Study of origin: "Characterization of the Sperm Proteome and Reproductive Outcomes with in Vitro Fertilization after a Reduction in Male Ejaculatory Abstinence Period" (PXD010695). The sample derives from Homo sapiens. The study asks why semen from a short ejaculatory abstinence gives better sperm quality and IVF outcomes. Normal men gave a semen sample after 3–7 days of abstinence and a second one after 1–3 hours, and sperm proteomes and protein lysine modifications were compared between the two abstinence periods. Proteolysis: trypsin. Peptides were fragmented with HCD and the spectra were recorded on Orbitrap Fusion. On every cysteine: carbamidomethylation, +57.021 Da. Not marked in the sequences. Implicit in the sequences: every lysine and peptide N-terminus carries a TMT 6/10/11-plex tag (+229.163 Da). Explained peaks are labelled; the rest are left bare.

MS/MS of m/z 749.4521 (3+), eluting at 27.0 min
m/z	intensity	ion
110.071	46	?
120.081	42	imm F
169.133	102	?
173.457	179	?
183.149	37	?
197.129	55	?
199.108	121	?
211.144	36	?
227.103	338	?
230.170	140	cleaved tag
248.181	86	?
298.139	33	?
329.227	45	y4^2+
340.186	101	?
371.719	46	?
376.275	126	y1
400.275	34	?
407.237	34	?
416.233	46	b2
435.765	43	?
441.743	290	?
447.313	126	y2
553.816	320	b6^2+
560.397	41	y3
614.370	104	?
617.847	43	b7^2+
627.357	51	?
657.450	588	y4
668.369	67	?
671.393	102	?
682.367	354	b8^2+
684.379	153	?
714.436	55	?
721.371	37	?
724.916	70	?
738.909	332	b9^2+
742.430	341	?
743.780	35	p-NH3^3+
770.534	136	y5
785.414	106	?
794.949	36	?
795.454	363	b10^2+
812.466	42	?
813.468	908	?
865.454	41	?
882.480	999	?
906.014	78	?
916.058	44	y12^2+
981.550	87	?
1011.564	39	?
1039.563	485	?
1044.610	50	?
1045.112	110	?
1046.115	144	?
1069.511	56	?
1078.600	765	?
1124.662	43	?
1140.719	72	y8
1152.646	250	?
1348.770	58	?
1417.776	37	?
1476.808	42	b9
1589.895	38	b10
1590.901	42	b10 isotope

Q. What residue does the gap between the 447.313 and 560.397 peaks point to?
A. A gap of 113.084 fits leucine or isoleucine (L/I), residue mass 113.084.

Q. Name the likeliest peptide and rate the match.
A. ADFKAN(deam)QEILPIAK [95%]